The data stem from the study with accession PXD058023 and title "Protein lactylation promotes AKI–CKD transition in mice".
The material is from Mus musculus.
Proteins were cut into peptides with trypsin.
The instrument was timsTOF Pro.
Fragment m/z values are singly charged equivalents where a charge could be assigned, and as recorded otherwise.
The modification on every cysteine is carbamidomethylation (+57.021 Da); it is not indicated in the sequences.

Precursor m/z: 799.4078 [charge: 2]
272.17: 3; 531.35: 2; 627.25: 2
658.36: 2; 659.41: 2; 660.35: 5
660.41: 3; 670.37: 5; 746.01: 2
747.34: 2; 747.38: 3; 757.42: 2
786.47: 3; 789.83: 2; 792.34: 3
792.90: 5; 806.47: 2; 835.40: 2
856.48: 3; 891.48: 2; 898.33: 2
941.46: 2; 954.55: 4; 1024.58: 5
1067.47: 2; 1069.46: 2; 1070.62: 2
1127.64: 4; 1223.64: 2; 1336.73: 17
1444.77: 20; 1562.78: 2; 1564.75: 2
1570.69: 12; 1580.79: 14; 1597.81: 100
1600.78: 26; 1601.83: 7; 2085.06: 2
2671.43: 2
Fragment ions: y4 at 531.35; y5 +Q at 659.41; y6 +F at 806.47; y8 +AF at 1024.58; y11 +PQS at 1336.73; b7 at 792.34; b9 +FQ at 1067.47; y11-NH3^2 at 660.35; b6-H2O at 627.25; precursor at 1597.81
Peptide call: M(+15.99)NPQSAFFQGK(+86.04)LK
Conf.: 25%
Competing matches: M(+15.99)NPQSAFFQGKLK(+86.04) [10%]; something else [65%]
The doubt is over which residue is modified.
Precursor neutral mass: 1596.801 Da